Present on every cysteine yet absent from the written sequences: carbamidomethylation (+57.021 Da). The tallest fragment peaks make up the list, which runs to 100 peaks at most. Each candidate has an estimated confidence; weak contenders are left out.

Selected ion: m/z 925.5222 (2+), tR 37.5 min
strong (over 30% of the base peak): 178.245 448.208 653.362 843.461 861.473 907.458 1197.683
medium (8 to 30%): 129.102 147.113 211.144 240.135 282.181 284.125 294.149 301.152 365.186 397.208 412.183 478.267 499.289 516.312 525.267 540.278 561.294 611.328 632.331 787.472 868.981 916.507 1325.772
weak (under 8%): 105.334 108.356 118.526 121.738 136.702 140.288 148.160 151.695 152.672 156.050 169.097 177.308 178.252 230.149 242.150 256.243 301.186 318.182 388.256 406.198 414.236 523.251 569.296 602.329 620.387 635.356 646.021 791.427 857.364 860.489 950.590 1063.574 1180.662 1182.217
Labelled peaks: 1197.683 y11; 843.461 b16-H2O 2+; 653.362 b6; 540.278 internal PADQK; 412.183 internal PADQ; 129.102 y1-H2O; 525.267 b5; 397.208 b4; 916.507 y8; 868.981 y16 2+; 1325.772 y12; 499.289 y4-NH3; 284.125 internal PAD; 211.144 b2; 787.472 y7; 611.328 b12 2+; 516.312 y4; 282.181 b3; 147.113 y1; 388.256 y3; 1180.662 y11-NH3; 569.296 internal PAIESA; 1063.574 b10; 635.356 b6-H2O
Sequence: IPADQKPAIESALQQLK, probability 0.99
Mods: none; Elemental formula: C82H140N22O26; Theoretical neutral mass: 1849.0309 Da; Cleavages seen: 12 of 16; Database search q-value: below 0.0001; Species: Prevotella intermedia; Precursor neutral mass: 1849.030 Da

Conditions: The sample was taken from Prevotella intermedia ATCC 25611 = DSM 20706. For digestion, trypsin was used. Acquisition was done on Orbitrap Fusion Lumos.